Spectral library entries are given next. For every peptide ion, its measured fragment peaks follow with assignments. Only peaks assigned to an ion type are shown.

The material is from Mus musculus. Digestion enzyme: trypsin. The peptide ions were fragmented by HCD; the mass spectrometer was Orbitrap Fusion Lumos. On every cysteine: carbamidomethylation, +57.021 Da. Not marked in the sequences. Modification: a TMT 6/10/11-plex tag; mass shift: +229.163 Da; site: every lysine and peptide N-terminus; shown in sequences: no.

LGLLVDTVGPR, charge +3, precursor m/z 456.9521
155.0815 2 int GP
158.0924 3 y1-NH3
175.1189 7 y1
187.1076 1 int VD-CO
189.0869 3 int DT-CO
199.0714 2 int DT-H2O
215.1026 2 int VD
217.0818 3 int DT
230.1701 10 tag ion
255.1451 12 y2-NH3
272.1718 5 y2
298.1397 3 int VDT-H2O
312.1667 22 y3-NH3
315.2594 6 a1
316.1505 2 int VDT
329.1933 26 y3
343.2544 11 b1
372.2812 2 a2
400.2759 49 b2
411.2350 3 y4-NH3
428.2617 16 y4
485.3651 35 a3
511.2991 2 y5-H2O
513.3600 100 b3
529.3093 26 y5
598.4492 12 a4
626.3256 11 y6-H2O
626.4438 52 b4
627.3109 1 y6-NH3
644.3362 37 y6
725.3942 6 y7-H2O
725.5121 3 b5
743.4046 10 y7
840.5387 11 b6
923.5760 2 b7-H2O
Confidence in the match: very high

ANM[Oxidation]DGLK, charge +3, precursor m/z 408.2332
230.1702 55 tag ion
273.2125 3 a1
301.2077 5 b1
359.2494 3 y1-NH3
376.2759 100 y1
387.2556 3 a2
415.2504 20 b2
453.2299 2 y6-NH3^2
489.3601 5 y2
498.2878 2 b3-CH4SO
546.3818 4 y3
562.2855 2 b3
613.3146 4 b4-CH4SO
670.3356 3 b5-CH4SO
734.3337 1 b5
Confidence in the match: very high

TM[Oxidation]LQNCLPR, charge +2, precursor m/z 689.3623
133.0427 3 imm(C(cam))
158.0920 2 y1-NH3
175.1186 3 y1
230.1697 11 tag ion
255.1448 8 y2-NH3
272.1715 7 y2
303.2227 6 a1
331.2175 7 b1
368.2289 1 y3-NH3
385.2558 3 y3
414.2546 4 b2-CH4SO
478.2533 2 b2
527.3388 4 b3-CH4SO
591.3362 3 b3
642.3024 2 y5-NH3
655.3971 7 b4-CH4SO
657.3634 100 p-CH4SO^2
659.3286 3 y5
719.3944 2 b4
769.4399 7 b5-CH4SO
787.3874 4 y6
833.4385 2 b5
883.4482 1 y7-NH3
900.4706 6 y7
929.4703 8 b6-CH4SO
965.4723 2 a6
983.5084 13 y8-CH4SO
993.4661 2 b6
1042.5549 7 b7-CH4SO
Confidence in the match: very high